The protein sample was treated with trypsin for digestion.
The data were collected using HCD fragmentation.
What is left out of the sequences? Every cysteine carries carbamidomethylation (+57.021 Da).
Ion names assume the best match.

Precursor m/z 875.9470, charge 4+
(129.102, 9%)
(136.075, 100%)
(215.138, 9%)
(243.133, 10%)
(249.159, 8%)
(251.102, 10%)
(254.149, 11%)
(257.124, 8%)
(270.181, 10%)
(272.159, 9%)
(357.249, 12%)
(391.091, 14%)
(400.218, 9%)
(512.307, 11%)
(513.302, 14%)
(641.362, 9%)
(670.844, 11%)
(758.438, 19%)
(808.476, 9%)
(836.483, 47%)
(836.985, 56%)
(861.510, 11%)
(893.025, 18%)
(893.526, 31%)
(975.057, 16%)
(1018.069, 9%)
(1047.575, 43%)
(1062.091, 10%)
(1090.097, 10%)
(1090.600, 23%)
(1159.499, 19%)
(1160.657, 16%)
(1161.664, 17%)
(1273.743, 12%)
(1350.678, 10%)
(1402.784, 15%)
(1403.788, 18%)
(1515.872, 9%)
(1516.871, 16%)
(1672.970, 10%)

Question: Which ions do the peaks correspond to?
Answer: 861.510 [y7] | 1047.575 [y9 +GE] | 1160.657 [y10 +I] | 1273.743 [y11 +L] | 1402.784 [y12 +E] | 1515.872 [y13 +I] | 758.438 [y13²⁺] | 836.483 [y15²⁺ +GV] | 893.025 [y16²⁺ +L] | 1018.069 [y18²⁺ +SY] | 1090.097 [y20²⁺ +GS] | 215.138 [b2 +LT] | 272.159 [b3 +G] | 513.302 [b5 +LQ] | 641.362 [b6 +Q] | 1159.499 [b10] | 129.102 [y1-H2O] | 254.149 [b3-H2O] | 243.133 [internal IE] | 251.102 [internal SY] | 257.124 [internal QQ] | 270.181 [internal LGV] | 391.091 [internal CDD] | 400.218 [internal TGLQ] | 136.075 [imm Y] | 836.985 [y15²⁺ iso1] | 893.526 [y16²⁺ iso1] | 1090.600 [y20²⁺ iso1] | 1161.664 [y10 iso1] | 1403.788 [y12 iso1] | 1516.871 [y13 iso1]

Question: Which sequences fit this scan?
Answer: LTGLQQQCDDYGSSYLGVIELIGEKETSLRK
Match probability: 99%